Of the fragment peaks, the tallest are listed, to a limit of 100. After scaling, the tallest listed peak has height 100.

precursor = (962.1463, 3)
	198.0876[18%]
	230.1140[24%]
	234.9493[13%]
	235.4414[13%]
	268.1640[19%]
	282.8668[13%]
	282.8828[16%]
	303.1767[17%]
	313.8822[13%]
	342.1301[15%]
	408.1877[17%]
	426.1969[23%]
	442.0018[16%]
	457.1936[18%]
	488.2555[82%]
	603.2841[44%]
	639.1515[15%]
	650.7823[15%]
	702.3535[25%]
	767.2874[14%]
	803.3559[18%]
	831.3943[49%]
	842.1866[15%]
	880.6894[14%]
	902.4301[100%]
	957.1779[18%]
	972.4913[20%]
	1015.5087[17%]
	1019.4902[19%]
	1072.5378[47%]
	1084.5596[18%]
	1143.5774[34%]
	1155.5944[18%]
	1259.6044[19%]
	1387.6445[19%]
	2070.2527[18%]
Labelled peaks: int. TQ at 230.1140 | y2 at 303.1767 | b4-H2O at 426.1969 | y4 at 488.2555 | y5 at 603.2841 | y6 at 702.3535 | y7 at 831.3943 | y8 at 902.4301 | y9 at 1015.5087 | y10 at 1072.5378 | b10 at 1084.5596 | y11 at 1143.5774 | b11 at 1155.5944 | y13 at 1387.6445
Sequence: EVQSLQSQALALTQEDAGLAEVDGQQR (prob. 90%)
Modified residues: none; Formula: C119H198N36O47; Cleavages seen: 12 of 26; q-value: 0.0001; From protein: Spectrin beta chain (SPTBN2, A0A671YL46); Position in protein: 1438-1464; Organism: Sparus aurata; Order taken from the database: E1-L10, L12-Q14, E15-D16, G24-Q25, Q26-R27

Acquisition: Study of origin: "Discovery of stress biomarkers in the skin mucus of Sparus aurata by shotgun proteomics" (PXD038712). Sample: Sparus aurata. Sample details: material: skin mucus; treatment: hypoxia. Proteins were digested with trypsin. Acquisition instrument: Q Exactive.